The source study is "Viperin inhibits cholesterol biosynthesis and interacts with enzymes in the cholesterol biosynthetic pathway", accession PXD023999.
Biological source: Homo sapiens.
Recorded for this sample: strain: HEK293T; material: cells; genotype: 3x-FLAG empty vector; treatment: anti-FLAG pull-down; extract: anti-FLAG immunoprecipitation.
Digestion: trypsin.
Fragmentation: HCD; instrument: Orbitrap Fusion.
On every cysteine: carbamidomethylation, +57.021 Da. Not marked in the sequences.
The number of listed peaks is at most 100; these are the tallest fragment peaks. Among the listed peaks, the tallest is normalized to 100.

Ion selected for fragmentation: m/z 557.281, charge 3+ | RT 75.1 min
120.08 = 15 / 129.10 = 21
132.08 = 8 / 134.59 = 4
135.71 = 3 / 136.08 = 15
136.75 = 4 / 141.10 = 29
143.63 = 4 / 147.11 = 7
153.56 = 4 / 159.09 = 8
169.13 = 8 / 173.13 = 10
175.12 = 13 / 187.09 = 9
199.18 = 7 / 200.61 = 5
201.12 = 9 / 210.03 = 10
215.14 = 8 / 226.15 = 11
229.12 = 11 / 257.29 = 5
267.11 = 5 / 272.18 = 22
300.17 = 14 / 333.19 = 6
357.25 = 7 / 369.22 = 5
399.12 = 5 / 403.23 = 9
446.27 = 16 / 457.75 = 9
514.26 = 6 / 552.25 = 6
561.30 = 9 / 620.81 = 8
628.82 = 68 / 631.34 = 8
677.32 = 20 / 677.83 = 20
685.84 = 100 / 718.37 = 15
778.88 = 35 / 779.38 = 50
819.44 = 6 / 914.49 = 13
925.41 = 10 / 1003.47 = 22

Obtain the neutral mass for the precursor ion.
1668.821 Da, which is the difference m/z − 1.00728 multiplied by 3.

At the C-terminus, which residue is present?
That is arginine (R).

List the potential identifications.
1. LWNPRPESEDLTGR | 99%

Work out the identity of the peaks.
ion	m/z
immonium W	159.09
y(1)	175.12
internal DL-28	201.12
internal LT	215.14
internal DL	229.12
a(2)	272.18
b(2)	300.17
y(3)	333.19
y(4)	446.27
y(5)	561.30
y(11)^2+	628.82
y(12)-17^2+	677.32
y(12)-17^2+ isotope	677.83
y(12)^2+	685.84
y(13)^2+	778.88
y(13)^2+ isotope	779.38
y(9)	1003.47

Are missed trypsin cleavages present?
Zero.

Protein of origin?
WD and tetratricopeptide repeats protein 1 (WDTC1, Q8N5D0), residues 606 to 619.

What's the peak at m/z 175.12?
You are looking at y(1) at m/z 175.12, which corresponds to the last residue (R), charge 1+.

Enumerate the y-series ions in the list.
y1, y3, y4, y5, y9, y11, y12 and y13.